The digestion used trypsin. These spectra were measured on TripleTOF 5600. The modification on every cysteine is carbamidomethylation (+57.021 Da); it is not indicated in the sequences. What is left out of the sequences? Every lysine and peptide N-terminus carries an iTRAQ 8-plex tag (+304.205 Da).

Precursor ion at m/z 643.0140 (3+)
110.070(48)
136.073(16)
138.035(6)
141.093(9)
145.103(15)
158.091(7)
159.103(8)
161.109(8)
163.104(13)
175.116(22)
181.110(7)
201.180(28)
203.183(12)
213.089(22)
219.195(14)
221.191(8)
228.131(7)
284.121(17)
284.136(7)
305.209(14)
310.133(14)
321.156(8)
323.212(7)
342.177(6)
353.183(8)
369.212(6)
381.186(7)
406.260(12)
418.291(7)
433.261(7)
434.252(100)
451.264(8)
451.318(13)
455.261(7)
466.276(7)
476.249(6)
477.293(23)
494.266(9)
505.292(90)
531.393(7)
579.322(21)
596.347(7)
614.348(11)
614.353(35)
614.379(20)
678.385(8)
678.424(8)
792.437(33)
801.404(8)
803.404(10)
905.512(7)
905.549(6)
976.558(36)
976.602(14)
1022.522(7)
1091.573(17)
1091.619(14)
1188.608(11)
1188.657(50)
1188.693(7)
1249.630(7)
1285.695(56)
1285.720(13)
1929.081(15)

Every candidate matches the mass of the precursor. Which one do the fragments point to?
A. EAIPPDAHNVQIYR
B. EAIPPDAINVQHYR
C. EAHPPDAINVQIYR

Candidate C: EAHPPDAINVQIYR.

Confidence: 99%
Fragment ions: 110.070 -> H immonium, 136.073 -> Y immonium, 158.091 -> y(1)-NH3+, 175.116 -> y(1)+, 228.131 -> internal IN, 284.121 -> internal PDA, 305.209 -> intact tag, 321.156 -> y(2)-NH3+, 342.177 -> internal NVQ, 406.260 -> a(1)+, 434.252 -> b(1)+, 451.264 -> y(3)+, 455.261 -> internal INVQ, 476.249 -> b(6)++, 477.293 -> a(2)+, 505.292 -> b(2)+, 579.322 -> y(4)+, 614.353 -> a(3)+, 678.385 -> y(5)+, 792.437 -> y(6)+, 905.512 -> y(7)+, 976.558 -> y(8)+, 1022.522 -> b(7)+, 1091.573 -> y(9)+, 1188.657 -> y(10)+, 1249.630 -> b(9)+, 1285.695 -> y(11)+